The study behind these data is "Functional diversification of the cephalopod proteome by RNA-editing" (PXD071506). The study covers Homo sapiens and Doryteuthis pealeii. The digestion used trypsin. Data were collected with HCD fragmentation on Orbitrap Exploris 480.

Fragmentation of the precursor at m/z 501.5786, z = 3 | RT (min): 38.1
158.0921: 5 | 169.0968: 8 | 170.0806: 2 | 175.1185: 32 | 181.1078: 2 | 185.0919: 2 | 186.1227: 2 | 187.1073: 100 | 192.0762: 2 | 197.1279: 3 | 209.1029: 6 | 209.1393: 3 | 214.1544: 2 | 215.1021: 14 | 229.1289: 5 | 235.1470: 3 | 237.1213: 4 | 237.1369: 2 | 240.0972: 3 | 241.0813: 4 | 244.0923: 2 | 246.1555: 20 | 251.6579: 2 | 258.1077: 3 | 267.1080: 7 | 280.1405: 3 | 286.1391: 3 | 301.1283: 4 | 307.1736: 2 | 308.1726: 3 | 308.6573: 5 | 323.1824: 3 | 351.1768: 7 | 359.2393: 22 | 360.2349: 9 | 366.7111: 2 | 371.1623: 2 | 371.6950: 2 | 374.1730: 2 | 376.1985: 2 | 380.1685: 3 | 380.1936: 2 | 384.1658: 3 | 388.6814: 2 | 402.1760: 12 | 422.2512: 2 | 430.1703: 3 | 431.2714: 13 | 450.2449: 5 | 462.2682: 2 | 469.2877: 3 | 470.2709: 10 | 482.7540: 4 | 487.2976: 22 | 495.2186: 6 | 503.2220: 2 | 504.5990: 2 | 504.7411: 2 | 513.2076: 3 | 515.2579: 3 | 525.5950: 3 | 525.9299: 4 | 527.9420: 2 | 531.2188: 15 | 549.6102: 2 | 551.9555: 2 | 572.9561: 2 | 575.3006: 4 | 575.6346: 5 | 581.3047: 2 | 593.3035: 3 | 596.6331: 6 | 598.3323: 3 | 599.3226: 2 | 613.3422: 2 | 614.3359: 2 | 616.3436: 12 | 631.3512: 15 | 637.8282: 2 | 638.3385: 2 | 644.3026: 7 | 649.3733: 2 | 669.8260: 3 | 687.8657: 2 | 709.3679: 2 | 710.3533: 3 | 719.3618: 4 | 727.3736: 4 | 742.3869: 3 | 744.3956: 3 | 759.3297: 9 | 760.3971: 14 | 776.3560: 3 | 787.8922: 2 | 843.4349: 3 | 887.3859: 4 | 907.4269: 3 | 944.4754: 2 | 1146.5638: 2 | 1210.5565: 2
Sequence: TYHQ(deam)IDQEQIAR (0.99)
Calculated monoisotopic mass: 1501.7161 Da
Error: -1.4 ppm
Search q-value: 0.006
Identified fragments: 175.12 [y1], 487.30 [y4], 359.24 [y3], 246.16 [y2], 531.22 [b4], 402.18 [b3], 616.34 [y5], 470.27 [y4-NH3], 759.33 [b6], 644.30 [b5], 495.22 [HQ(deam)ID internal], 229.13 [y2-NH3], 158.09 [y1-NH3], 237.12 [a2], 887.39 [b7], 727.37 [y6-NH3], 380.17 [b6^2], 469.29 [y4-H2O], 430.17 [YHQ(deam) internal], 384.17 [b3-H2O], 744.40 [y6], 598.33 [y5-H2O], 513.21 [b4-H2O], 503.22 [a4], 371.16 [b6-H2O^2], 380.19 [HQ(deam)I internal]